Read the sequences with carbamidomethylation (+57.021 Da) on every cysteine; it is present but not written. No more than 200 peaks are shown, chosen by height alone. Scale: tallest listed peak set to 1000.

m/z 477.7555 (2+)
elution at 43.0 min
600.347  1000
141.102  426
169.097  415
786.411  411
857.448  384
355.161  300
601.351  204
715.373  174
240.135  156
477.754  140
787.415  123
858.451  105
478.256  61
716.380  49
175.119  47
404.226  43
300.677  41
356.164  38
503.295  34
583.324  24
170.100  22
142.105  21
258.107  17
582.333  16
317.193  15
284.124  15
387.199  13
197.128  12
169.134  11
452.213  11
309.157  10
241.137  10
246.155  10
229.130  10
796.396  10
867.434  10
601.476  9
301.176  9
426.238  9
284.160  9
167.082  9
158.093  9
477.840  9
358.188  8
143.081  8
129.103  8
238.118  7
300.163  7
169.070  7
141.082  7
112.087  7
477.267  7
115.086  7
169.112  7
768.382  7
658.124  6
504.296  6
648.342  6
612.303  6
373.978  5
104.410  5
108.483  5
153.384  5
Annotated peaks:
175.119  y1 +R
246.155  y2 +A
317.193  y3 +A
404.226  y4 +S
503.295  y5 +V
600.347  y6 +P
300.677  y6²⁺
715.373  y7 +D
358.188  y7²⁺
786.411  y8 +A
857.448  y9 +A
169.097  b2 +PA
240.135  b3 +A
355.161  b4 +D
452.213  b5 +P
158.093  y1-NH3
229.130  y2-NH3
300.163  y3-NH3
387.199  y4-NH3
582.333  y6-H2O
583.324  y6-NH3
141.102  a2
477.754  p²⁺
115.086  int(AA-CO)
143.081  int(AA)
169.134  int(PV-CO)
197.128  int(PV)
258.107  int(AAD)
284.124  int(ADP)
284.160  int(PVS)
426.238  int(PVSAA)
112.087  immonium R-NH3
142.105  a2 isotope
170.100  b2 isotope
241.137  b3 isotope
301.176  y6²⁺ isotope
356.164  b4 isotope
478.256  p²⁺ isotope
504.296  y5 isotope
601.351  y6 isotope
716.380  y7 isotope
787.415  y8 isotope
858.451  y9 isotope
Potential peptides:
#1 PAADPVSAAR - 99%
Formula: C40H67N13O14
Theoretical neutral mass: 953.4930 Da
Backbone bonds with an ion: 9 of 9
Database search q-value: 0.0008
Specificity: one end was not made by the enzyme

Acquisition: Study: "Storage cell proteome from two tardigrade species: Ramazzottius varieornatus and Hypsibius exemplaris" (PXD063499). The study's record names Ramazzottius varieornatus and Hypsibius exemplaris. Peptides were generated by digestion with trypsin. Acquired on Orbitrap Exploris 480 with HCD.